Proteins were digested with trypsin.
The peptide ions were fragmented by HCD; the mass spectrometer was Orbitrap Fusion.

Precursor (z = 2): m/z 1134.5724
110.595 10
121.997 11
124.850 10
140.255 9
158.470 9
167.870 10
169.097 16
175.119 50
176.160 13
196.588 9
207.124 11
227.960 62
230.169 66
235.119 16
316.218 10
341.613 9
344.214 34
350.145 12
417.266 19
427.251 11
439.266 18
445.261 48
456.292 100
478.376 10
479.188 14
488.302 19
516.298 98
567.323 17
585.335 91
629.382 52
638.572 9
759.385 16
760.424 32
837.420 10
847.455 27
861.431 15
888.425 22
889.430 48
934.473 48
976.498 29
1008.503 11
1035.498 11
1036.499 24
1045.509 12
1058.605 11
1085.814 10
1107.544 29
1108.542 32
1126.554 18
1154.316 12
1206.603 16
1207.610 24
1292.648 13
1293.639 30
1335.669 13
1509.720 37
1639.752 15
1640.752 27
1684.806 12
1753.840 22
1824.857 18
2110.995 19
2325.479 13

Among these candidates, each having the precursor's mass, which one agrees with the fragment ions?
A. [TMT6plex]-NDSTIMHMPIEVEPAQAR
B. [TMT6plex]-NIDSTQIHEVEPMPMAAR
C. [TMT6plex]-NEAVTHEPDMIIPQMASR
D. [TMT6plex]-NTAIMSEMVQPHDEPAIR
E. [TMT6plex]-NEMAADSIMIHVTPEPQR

Which one? D, [TMT6plex]-NTAIMSEMVQPHDEPAIR.

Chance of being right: 99%
Fragment ions: 175.119: y1 +R | 456.292: y4 +PAI | 585.335: y5 +E | 837.420: y7 +HD | 934.473: y8 +P | 1292.648: y11 +MVQ | 1639.752: y14 +MSE | 344.214: b1 +[TMT6plex]-N | 445.261: b2 +T | 516.298: b3 +A | 629.382: b4 +I | 760.424: b5 +M | 847.455: b6 +S | 976.498: b7 +E | 1107.544: b8 +M | 1206.603: b9 +V | 439.266: y4-NH3 | 567.323: y5-H2O | 1045.509: y9-NH3 | 427.251: b2-H2O | 316.218: a1 | 417.266: a2 | 488.302: a3 | 169.097: internal PA | 207.124: internal PH-CO | 235.119: internal PH | 350.145: internal PHD | 479.188: internal PHDE | 230.169: whole tag | 1108.542: b8 iso1 | 1207.610: b9 iso1 | 1640.752: y14 iso1